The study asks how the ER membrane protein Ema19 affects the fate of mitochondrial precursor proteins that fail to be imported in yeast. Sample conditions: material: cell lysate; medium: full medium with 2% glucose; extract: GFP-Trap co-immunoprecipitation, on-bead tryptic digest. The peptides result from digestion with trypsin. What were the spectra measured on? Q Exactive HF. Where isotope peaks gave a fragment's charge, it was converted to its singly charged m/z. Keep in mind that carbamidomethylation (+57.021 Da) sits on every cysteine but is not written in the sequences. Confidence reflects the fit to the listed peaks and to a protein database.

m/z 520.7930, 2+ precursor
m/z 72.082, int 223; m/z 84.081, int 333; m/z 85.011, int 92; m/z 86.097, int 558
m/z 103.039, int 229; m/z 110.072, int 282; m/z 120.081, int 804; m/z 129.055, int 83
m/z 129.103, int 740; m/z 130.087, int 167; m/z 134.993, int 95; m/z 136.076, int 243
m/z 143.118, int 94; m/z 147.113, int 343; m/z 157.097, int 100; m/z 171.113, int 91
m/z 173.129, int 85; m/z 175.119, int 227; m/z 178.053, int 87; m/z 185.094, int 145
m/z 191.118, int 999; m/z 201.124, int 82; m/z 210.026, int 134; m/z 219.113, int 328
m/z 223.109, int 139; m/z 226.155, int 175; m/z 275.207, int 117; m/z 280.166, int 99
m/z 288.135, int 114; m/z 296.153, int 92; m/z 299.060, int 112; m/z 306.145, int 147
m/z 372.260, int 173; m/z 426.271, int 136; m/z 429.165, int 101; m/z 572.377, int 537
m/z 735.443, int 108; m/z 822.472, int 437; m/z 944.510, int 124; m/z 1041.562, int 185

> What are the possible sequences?
AFSYPSLKK [0.99]

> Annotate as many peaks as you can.
imm(K-NH3) at 84.081 | imm(L/I) at 86.097 | imm(F) at 120.081 | y1-H2O at 129.103 | y1-NH3 at 130.087 | imm(Y) at 136.076 | y1 at 147.113 | int(PS-CO) at 157.097 | int(SL-CO) at 173.129 | int(PS) at 185.094 | a2 at 191.118 | int(SL) at 201.124 | b2 at 219.113 | y2 at 275.207 | b3-H2O at 288.135 | b3 at 306.145 | int(PSLK) at 426.271 | y5 at 572.377 | y6 at 735.443 | y7 at 822.472